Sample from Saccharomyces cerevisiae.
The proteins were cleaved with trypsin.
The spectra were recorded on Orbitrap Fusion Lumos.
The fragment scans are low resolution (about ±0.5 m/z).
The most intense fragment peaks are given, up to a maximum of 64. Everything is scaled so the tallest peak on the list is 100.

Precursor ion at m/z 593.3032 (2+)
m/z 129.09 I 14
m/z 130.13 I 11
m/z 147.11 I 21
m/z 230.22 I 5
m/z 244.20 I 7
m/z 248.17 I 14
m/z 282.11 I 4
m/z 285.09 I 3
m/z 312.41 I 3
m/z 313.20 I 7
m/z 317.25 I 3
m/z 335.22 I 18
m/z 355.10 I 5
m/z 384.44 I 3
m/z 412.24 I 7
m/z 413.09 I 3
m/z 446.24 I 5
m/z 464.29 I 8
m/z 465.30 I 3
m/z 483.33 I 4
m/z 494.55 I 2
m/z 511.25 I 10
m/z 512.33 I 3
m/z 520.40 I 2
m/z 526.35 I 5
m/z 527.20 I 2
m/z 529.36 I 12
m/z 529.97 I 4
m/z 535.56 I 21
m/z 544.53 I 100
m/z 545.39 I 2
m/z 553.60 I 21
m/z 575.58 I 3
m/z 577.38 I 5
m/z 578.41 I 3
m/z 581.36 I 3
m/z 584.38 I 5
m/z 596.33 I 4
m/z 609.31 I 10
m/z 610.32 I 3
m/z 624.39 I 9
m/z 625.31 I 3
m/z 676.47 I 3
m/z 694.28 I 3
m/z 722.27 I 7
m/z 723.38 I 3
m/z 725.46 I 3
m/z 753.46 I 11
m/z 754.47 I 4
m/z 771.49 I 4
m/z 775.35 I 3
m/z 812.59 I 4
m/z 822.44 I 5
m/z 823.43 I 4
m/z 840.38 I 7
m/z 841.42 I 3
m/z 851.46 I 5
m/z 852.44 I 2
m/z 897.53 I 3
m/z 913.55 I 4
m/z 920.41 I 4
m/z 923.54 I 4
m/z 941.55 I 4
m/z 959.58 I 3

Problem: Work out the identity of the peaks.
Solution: 147.11 y1, 248.17 y2, 335.22 y3, 464.29 y4, 577.38 y5, 676.47 y6, 244.20 b2, 609.31 b5, 851.46 b7, 230.22 y2-H2O, 317.25 y3-H2O, 446.24 y4-H2O, 313.20 b3-H3PO4, 412.24 b4-H3PO4, 511.25 b5-H3PO4, 624.39 b6-H3PO4, 753.46 b7-H3PO4, 920.41 b8-H2O, 941.55 b9-H3PO4, 581.36 a5, 129.09 y1-H2O or a1, 544.53 p-H3PO4++, 413.09 b4-H3PO4 13C, 465.30 y4 13C, 512.33 b5-H3PO4 13C, 610.32 b5 13C, 625.31 b6-H3PO4 13C, 754.47 b7-H3PO4 13C, 852.44 b7 13C

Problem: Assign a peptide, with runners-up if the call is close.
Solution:
#1 RSS[Phospho]VVIESTK	0.90
#2 RS[Phospho]SVVIESTK	0.10